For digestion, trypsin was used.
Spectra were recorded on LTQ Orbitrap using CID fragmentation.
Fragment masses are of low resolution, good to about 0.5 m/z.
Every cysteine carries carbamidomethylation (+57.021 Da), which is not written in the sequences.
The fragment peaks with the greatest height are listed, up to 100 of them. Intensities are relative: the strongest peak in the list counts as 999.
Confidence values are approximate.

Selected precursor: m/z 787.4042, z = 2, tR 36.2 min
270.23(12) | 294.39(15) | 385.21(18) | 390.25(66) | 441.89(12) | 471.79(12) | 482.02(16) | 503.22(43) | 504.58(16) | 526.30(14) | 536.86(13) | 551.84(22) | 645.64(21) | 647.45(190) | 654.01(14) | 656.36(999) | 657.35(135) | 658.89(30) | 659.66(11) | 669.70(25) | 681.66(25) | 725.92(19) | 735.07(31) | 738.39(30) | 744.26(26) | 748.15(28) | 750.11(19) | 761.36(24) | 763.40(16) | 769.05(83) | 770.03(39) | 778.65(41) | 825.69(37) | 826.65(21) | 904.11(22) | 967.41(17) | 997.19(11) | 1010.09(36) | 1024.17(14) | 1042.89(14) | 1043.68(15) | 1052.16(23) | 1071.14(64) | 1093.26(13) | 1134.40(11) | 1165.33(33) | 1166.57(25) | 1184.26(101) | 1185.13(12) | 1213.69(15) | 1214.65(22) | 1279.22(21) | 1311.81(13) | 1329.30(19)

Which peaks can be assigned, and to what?
y(4) 390.25
y(5) 503.22
y(12) 1214.65
y(13)(2+) 656.36
b(7) 748.15
b(11) 1184.26
y(13)-H2O(2+) or b(6) 647.45
b(11) 13C 1185.13

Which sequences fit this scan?
DFPGDDTPIIIGSAR
Probability correct: 99%
Competing matches: none found

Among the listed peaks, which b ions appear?
b7 and b11.